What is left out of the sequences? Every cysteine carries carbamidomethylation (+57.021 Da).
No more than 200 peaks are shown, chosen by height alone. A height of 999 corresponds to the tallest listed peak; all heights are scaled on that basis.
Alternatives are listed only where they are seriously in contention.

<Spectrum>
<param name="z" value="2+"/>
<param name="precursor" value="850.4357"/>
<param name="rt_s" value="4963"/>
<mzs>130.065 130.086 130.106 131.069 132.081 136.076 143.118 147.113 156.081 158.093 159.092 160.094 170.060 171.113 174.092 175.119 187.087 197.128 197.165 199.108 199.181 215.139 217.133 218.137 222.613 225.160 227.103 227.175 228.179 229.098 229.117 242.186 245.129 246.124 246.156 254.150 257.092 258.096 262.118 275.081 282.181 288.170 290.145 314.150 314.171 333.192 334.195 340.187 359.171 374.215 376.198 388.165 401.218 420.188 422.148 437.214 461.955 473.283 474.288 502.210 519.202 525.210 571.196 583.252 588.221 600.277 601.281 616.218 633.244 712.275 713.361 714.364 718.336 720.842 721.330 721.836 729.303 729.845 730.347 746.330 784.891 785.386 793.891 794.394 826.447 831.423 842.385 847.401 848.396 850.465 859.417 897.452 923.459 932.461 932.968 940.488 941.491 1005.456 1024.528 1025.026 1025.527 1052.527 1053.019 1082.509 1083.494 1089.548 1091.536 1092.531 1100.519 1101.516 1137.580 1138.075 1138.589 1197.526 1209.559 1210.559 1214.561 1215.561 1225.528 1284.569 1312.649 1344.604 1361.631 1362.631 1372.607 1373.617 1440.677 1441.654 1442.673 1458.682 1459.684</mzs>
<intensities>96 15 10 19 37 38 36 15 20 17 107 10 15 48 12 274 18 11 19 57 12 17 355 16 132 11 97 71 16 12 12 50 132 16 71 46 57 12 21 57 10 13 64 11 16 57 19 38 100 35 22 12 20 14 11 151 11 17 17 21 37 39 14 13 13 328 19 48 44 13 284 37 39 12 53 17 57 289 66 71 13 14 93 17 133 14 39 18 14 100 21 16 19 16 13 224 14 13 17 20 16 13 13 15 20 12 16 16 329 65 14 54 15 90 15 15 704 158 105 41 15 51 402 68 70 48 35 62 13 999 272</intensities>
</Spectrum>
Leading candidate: LKPFNCNLLYFDR
Confidence: 99%
Other contenders: none found
Bonds covered: 12 of 12 | Neutral mass: 1698.857 Da | Residues whose order the peaks leave open: none
Annotation:
mz,ion
1458.682,y11
1214.561,y9
1361.631,y10
217.133,int. PF-CO
1100.519,y8
600.277,y4
729.845,y11++
713.361,y5
175.119,y1
1459.684,y11 iso1
940.488,y7
1215.561,y9 iso1
437.214,y3
826.447,y6
245.129,int. PF
359.171,int. PFN
793.891,y12++
1197.526,y9-NH3
746.330,int. PFNCNL
227.175,int. LL
1362.631,y10 iso1
730.347,y11++ iso1
1101.516,y8 iso1
290.145,y2
1441.654,y11-NH3
275.081,int. NC
721.330,y11-NH3++
1344.604,y10-NH3
242.186,b2
633.244,int. PFNCN
136.076,immonium Y
519.202,int. PFNC
714.364,y5 iso1
1440.677,y11-H2O
502.210,int. NCNL
262.118,int. FN
1083.494,y8-NH3
923.459,y7-NH3
601.281,y4 iso1
158.093,y1-NH3
794.394,y12++ iso1
721.836,y11-NH3++ iso1
218.137,int. PF-CO iso1
228.179,int. LL iso1
1082.509,y8-H2O
420.188,y3-NH3
785.386,y12-H2O++ iso1
941.491,y7 iso1
784.891,y12-H2O++
583.252,y4-NH3
199.181,int. LL-CO
388.165,int. CNL
720.842,y11-H2O++
422.148,int. FNC
225.160,b2-NH3

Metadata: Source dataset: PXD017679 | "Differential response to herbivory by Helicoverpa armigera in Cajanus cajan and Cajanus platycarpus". The sample was taken from Cajanus cajan. Experimental condition: material: leaf. Digested with trypsin. The experiment used Q Exactive HF as its mass spectrometer.